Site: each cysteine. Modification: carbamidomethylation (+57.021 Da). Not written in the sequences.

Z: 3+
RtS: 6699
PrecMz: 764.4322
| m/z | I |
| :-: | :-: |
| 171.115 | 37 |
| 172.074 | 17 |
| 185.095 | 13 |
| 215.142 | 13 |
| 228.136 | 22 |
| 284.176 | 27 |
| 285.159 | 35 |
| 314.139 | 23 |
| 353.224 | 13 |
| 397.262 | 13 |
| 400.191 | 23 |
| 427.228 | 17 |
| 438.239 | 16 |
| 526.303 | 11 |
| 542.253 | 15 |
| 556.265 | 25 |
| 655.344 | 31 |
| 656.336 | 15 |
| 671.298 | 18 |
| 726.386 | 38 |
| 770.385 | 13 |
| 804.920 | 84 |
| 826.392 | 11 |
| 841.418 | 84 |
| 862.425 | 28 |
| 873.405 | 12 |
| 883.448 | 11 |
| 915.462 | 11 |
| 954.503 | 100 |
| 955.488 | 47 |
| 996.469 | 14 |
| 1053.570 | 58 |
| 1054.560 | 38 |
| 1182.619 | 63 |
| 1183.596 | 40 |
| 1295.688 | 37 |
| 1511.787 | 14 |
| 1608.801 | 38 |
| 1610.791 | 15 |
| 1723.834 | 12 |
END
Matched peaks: 228.136 is y5^2+, 955.488 is y9, 841.418 is b9, 1053.570 is b11 +VL, 438.239 is y5-NH3
Best match: GEEQALAAAVLGLLCVQLGPGPK [0.40]

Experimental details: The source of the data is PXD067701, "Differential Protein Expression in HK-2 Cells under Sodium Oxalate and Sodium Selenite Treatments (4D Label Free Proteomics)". The sample was obtained from Homo sapiens. The sample: strain: HK-2; material: cells. Proteolysis was carried out with trypsin. Spectra from Q Exactive, fragmentation method HCD.